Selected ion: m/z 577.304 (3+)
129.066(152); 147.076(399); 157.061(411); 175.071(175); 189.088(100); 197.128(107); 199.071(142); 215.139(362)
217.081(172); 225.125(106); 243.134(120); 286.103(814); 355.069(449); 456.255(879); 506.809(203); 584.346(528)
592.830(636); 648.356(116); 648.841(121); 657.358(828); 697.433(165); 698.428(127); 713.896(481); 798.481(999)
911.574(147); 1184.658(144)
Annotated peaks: y4 (456.255), y5 (584.346), y6 (697.433), y7 (798.481), y9²⁺ (506.809), y11 (1184.658), y11²⁺ (592.830), y12²⁺ (657.358), y13²⁺ (713.896), b2 (175.071), y12-H2O²⁺ (648.356), y12-NH3²⁺ (648.841), b2-H2O (157.061), b3-H2O (286.103), a2 (147.076), int. SE-CO (189.088), int. TI-H2O (197.128), int. SE-H2O (199.071), int. TI (215.139), int. SE (217.081), int. EL-H2O (225.125), int. EL (243.134)
Call: SSELEGDTITLKPRPS (99%)
Modifications: none; Calculated monoisotopic mass: 1728.8894 Da; Share of listed intensity explained: 90%; Source protein: Serine/threonine-protein kinase MARK2 (MARK2, Q7KZI7); Order not fixed by the main ion series: G6-D7, T8-I9, P13-S16

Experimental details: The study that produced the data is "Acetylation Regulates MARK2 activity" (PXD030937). Sample organism: Homo sapiens. Experimental condition: strain: 293A; material: immunopurified MARK2 gel band from transfected cells; genotype: MARK2-K82R (kinase inactive) overexpression. The peptides result from digestion with trypsin. Measured on Q Exactive HF (HCD).